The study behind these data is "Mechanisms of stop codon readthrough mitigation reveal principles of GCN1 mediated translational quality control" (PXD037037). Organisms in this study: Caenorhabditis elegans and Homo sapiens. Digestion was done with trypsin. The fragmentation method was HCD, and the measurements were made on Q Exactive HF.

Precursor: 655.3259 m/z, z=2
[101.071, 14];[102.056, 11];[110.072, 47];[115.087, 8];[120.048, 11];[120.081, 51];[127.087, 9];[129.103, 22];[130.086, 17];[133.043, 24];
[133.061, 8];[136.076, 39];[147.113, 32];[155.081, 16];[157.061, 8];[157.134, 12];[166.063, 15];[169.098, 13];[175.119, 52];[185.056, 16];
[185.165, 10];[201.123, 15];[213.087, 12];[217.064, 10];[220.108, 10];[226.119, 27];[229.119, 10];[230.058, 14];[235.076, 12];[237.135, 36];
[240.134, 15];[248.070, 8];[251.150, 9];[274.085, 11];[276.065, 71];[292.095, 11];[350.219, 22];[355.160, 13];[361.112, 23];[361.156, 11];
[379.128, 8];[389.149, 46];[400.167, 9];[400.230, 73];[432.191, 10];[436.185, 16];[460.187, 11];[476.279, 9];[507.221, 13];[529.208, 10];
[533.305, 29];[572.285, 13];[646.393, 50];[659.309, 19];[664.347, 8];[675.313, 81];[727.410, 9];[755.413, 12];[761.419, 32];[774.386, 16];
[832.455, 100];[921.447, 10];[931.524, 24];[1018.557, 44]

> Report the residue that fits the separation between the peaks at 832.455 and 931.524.
It works out to 99.069, which fits valine (V) (residue mass 99.068).

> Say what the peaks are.
175.119 [y(1)+], 274.085 [b(3)-H2O+], 292.095 [b(3)+], 379.128 [b(4)+], 460.187 [b(5)-H2O+], 476.279 [y(4)+], 533.305 [y(5)+], 646.393 [y(6)+], 761.419 [y(7)+], 832.455 [y(8)+], 931.524 [y(9)+], 1018.557 [y(10)+]

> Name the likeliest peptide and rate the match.
GSM(ox)SVADLGSLTR
P(correct): 99%

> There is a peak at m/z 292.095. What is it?
You are looking at b(3)+ at m/z 292.095, which corresponds to the first 3 residues (GSM), charge 1+.

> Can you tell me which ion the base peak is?
m/z 832.455 is y(8)+: the last 8 residues (ADLGSLTR), charge 1+.

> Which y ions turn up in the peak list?
y1, y4, y5, y6, y7, y8, y9 and y10.